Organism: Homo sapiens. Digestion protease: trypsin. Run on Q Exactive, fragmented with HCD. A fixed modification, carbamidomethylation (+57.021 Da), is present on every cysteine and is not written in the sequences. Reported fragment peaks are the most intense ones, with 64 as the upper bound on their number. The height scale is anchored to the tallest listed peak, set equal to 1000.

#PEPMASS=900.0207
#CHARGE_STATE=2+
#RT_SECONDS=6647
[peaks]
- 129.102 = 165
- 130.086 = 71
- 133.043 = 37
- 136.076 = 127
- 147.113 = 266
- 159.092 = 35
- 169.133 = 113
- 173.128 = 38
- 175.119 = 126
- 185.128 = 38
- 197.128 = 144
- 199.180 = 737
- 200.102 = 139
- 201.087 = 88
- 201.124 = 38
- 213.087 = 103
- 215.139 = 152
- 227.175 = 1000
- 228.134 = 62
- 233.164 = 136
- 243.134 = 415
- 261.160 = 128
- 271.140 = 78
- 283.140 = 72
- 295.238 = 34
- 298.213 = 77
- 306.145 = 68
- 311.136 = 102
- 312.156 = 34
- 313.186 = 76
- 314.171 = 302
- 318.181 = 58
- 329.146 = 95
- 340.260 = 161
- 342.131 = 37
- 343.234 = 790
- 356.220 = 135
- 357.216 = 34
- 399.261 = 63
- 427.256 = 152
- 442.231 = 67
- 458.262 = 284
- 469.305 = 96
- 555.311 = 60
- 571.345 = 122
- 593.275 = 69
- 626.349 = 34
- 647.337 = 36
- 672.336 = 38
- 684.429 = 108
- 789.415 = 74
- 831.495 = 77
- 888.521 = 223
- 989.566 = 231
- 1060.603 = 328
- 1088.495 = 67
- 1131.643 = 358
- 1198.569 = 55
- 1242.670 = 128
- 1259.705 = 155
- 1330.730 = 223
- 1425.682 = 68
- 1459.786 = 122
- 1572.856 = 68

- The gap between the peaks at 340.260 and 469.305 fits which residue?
  Subtraction gives 129.045, which matches the residue mass of glutamate (E) (129.043).

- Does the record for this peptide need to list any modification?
  Modifications to report: none.

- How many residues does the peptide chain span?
  17 residues in total.

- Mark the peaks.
  y1	147.113
y3	343.234
y4	458.262
y5	571.345
y6	684.429
y7	831.495
y8	888.521
y9	989.566
y10	1060.603
y11	1131.643
y12	1259.705
y13	1330.730
y14	1459.786
y15	1572.856
b2	227.175
b3	340.260
b4	469.305
y1-H2O	129.102
y1-NH3	130.086
y12-NH3	1242.670
a2	199.180
internal PV-CO	169.133
internal PV	197.128
internal AQ	200.102
internal EA	201.087
internal DP	213.087
internal LE-CO	215.139
internal FL-CO	233.164
internal LE	243.134
internal FL	261.160
internal AQA	271.140
internal TGF	306.145
internal EAQ-H2O	311.136
internal DPV	312.156
internal LEA	314.171
internal GFL	318.181
internal EAQ	329.146
internal LLE	356.220
internal LLEA	427.256
internal LEAQ	442.231

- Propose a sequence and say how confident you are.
  LLLEAQAATGFLLDPVK
Confidence: 99%
Not ruled out: none

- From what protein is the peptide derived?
  Plectin (PLEC, Q15149), residues 3859 to 3875.

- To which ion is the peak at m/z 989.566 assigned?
  At m/z 989.566 the ion is y9, which denotes the last 9 residues (TGFLLDPVK), charge 1+.

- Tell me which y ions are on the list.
  y1, y3, y4, y5, y6, y7, y8, y9, y10, y11, y12, y13, y14 and y15.

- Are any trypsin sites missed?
  No missed cleavages.